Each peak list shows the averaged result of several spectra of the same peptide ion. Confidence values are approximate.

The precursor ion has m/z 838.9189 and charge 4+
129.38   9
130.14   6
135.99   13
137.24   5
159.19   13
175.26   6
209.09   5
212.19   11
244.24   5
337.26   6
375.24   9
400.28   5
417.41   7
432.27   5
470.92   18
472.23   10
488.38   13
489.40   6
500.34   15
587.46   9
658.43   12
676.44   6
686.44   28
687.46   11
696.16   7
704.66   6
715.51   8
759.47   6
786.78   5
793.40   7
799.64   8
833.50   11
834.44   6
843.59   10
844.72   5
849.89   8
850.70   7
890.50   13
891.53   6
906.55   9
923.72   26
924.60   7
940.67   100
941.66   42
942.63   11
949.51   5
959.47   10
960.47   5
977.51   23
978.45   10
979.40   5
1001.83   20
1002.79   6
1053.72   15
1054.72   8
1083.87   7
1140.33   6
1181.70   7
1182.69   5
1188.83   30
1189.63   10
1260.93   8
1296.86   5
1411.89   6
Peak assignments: y1+ at 175.26, y3+ at 375.24, y4+ at 488.38, y5+ at 587.46, y6+ at 715.51, y8+ at 843.59, y9+ at 940.67, y9++ at 470.92, y10+ at 1053.72, y11+ at 1181.70, y12+ at 1296.86, y13+ at 1411.89, y15++ at 849.89, y16++ at 923.72, y18++ at 1001.83, y20++ at 1140.33, y21++ at 1188.83, y23++ at 1260.93, b2+ at 209.09, b4+ at 337.26, b5+ at 500.34, b6+ at 686.44, b7+ at 833.50, b7++ at 417.41, b8+ at 890.50, b9+ at 977.51, b12++ at 676.44, y2-H2O+ at 244.24, b9-H2O+ at 959.47, a5+ at 472.23, a6+ at 658.43, a9+ at 949.51, immonium W at 159.19, b6+ isotope at 687.46, b7+ isotope at 834.44, y8+ isotope at 844.72, b8+ isotope at 891.53, y9+ isotope at 941.66, b9-H2O+ isotope at 960.47, b9+ isotope at 978.45, y10+ isotope at 1054.72, y11+ isotope at 1182.69
Match: HAGAYWFGSPNYGVFTWDDKLPGAQVLLSR - 99%
PTMs: none
Intensity explained: 78%

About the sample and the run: Sample source (organism): Zea mays. The spectra were recorded with HCD fragmentation. Fragment m/z values are accurate only to about 0.5.